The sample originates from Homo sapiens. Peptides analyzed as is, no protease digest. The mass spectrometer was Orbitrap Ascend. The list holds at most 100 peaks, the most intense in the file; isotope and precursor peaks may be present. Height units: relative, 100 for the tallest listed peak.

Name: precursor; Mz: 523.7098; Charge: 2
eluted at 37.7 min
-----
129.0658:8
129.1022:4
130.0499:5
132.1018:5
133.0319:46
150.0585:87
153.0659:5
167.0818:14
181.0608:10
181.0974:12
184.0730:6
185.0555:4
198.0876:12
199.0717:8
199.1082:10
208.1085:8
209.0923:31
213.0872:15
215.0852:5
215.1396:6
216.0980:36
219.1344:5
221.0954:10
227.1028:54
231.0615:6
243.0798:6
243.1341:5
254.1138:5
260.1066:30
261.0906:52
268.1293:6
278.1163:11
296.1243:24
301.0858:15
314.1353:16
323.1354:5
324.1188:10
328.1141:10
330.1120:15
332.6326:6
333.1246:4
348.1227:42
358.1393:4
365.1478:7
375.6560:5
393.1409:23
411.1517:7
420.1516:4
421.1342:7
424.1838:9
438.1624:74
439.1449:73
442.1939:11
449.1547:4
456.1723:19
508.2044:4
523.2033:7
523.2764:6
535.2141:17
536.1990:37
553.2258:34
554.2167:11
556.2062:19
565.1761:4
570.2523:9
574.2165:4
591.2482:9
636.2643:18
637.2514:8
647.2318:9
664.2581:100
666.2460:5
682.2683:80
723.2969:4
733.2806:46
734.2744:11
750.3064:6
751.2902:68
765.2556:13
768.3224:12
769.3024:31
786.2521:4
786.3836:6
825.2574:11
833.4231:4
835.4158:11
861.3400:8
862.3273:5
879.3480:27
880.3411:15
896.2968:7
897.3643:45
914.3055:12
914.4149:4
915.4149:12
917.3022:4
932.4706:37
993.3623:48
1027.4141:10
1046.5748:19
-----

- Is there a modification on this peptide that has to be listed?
  No modifications to list.

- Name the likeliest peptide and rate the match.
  {"QPDDPESQM": 0.99}

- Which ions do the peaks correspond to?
  y1 150.0585
SQ-H2O internal 198.0876
PE-CO internal 199.1082
b2-H2O 208.1085
b2-NH3 209.0923
PD internal 213.0872
SQ internal 216.0980
PE internal 227.1028
DD internal 231.0615
y2-H2O 260.1066
y2-NH3 261.0906
y2 278.1163
PES-H2O internal 296.1243
PES internal 314.1353
b3-H2O 323.1354
b3-NH3 324.1188
PDD internal 328.1141
y3-NH3 348.1227
y3 365.1478
b4-H2O 438.1624
b4-NH3 439.1449
PESQ internal 442.1939
b4 456.1723
b5-H2O 535.2141
b5-NH3 536.1990
b5 553.2258
y5-NH3 574.2165
y5 591.2482
b6-H2O 664.2581
b6 682.2683
b7-H2O 751.2902
b7 769.3024
b8-H2O 879.3480
b8 897.3643

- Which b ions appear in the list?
  b4, b5, b6, b7 and b8.

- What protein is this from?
  TBC1 domain family member 4 (TBC1D4, O60343), residues 146 to 154.

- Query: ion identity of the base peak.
  The peak at m/z 664.2581 is the ion b6-H2O, which here means the first 6 residues (QPDDPE), charge 1+ after loss of water.

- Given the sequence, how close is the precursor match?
  The theoretical value, m/z 523.7084, yields a relative error of +2.7 ppm.